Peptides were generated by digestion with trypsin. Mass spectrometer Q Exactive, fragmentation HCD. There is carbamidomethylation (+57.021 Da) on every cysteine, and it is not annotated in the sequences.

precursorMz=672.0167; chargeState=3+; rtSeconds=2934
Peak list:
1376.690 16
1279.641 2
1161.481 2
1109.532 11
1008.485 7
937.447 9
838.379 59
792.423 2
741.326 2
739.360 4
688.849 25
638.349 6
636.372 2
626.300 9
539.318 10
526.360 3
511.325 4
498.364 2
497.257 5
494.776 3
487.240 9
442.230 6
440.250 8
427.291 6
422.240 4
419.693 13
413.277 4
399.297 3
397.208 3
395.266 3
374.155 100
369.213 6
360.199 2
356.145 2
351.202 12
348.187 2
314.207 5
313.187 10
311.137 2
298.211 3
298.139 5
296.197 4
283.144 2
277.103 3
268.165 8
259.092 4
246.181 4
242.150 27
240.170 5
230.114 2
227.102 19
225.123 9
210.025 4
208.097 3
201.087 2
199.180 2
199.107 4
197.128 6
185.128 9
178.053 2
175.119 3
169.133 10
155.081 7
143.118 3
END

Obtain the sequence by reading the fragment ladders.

The precursor ion (m/z 672.0167, charge 3+) has a neutral mass of 2013.028 Da.

In the y series, reading runs from the C-terminus and begins at water plus a proton (19.018):
y1 175.119: +156.101 = R
y3 360.199: +185.080 = a mass that would fit A + N, or G + Q
y4 497.257: +137.058 = H
y5 626.300: +129.043 = E
y6 741.326: +115.026 = D
y7 838.379: +97.053 = P
y8 937.447: +99.068 = V
y9 1008.485: +71.038 = A
y10 1109.532: +101.047 = T
y12 1279.641: +170.109 = a mass that would fit A + V, or G + L/I
y13 1376.690: +97.049 = P
Spacing between the final y ion and MH+: 637.35 = a gap, left open

b ladder from the N-terminus, baseline proton = 1.007:
b2 242.150: +241.143 = a mass that would fit L/I + Q
b3 313.187: +71.037 = A
b4 442.230: +129.043 = E
b6 638.349: +196.119 = a mass that would fit P + V
b8 792.423: +154.074 = a mass that would fit G + P

b 792.423 plus y 1279.641 differs from the neutral mass plus two protons by 57.02 = G
b 792.423 plus y 1109.532 differs from the neutral mass plus two protons by 113.09 = L/I

Together the steps give [241.143 Da]AE[196.119 Da]PGLTAVPDEH[185.080 Da]R, with each open stretch written as its mass. I and L are not distinguished.

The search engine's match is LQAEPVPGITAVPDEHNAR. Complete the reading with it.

241.143 Da is LQ, whose residues add up to 241.143.
196.119 Da is PV, whose residues add up to 196.121.
185.080 Da is NA, whose residues add up to 185.080.
Calculated mass 2013.028 Da; observed 2013.028 Da.

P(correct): 99%
Assigned peaks:
155.08  int PG
169.13  int PV-CO
175.12  y(1)+
197.13  int PV
199.11  int EP-CO
201.09  int AE
225.12  b(2)-NH3+
227.10  int EP
242.15  b(2)+
268.17  int PGI
298.14  int AEP
313.19  b(3)+
351.20  int PVPG
360.20  y(3)+
369.21  int PGIT
397.21  int AEPV
419.69  y(7)++
440.25  int PGITA
442.23  b(4)+
497.26  y(4)+
539.32  int PGITAV
626.30  y(5)+
638.35  b(6)+
688.85  y(13)++
741.33  y(6)+
792.42  b(8)+
838.38  y(7)+
937.45  y(8)+
1008.49  y(9)+
1109.53  y(10)+
1279.64  y(12)+
1376.69  y(13)+